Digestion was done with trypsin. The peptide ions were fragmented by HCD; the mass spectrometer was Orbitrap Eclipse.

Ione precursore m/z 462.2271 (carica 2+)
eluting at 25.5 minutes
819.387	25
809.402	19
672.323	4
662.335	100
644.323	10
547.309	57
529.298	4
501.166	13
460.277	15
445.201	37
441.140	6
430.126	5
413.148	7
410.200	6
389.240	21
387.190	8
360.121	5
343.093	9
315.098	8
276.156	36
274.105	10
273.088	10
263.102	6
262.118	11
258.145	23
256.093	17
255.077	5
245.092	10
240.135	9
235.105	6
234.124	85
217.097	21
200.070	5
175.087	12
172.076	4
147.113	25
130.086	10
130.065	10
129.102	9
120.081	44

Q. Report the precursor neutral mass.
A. 922.440 Da, found by subtracting 1.00728 from the m/z and multiplying the difference by 2.

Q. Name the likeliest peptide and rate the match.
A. NFDSAIEK
Probability correct: 99%

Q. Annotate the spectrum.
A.
ion	m/z
y1	147.113
y2	276.156
y3	389.240
y4	460.277
y5	547.309
y6	662.335
y7	809.402
b2	262.118
y1-H2O	129.102
y1-NH3	130.086
y2-H2O	258.145
y5-H2O	529.298
y6-H2O	644.323
b2-NH3	245.092
b3-NH3	360.121
a2	234.124
int DSA-H2O	256.093
int FD	263.102
int DSA	274.105
int DSAI	387.190
immonium F	120.081

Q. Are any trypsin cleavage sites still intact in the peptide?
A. It has none.

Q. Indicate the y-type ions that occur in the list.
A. y1, y2, y3, y4, y5, y6 and y7.